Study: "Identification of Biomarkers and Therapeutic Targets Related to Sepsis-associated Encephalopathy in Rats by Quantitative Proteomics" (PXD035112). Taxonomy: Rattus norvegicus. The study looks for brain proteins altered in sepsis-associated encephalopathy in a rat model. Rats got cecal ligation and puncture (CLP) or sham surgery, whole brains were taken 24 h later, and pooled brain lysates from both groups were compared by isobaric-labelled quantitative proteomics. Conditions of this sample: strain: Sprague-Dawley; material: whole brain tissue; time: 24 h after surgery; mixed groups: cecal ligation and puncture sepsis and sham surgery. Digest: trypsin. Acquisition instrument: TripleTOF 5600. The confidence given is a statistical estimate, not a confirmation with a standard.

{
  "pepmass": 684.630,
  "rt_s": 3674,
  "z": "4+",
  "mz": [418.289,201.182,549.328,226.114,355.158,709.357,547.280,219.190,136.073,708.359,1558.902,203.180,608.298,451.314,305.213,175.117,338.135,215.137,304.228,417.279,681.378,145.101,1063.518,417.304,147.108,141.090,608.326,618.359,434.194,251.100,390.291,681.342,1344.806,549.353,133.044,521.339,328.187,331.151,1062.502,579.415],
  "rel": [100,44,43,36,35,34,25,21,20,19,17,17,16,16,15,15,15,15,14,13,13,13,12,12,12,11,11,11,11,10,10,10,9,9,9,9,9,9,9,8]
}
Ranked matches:
* (itraq8)-LMC(cam)PQEIVDYIADK(itraq8)K(itraq8) - strong
Molecular formula: C101[13C]21H203N28[15N]3O34S2; Theoretical neutral mass: 2734.5166 Da; Matched intensity: 38%; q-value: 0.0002; Protein: Acyl carrier protein (Ndufab1, A6I8V9); Organism: Rattus norvegicus; Observed mass: 2734.491 Da
Fragment assignments: 451.314 = y1, 418.289 = b1, 549.328 = b2, 709.357 = b3, 1063.518 = b6, 390.291 = a1, 521.339 = a2, 355.158 = internal-PQE, 136.073 = Y immonium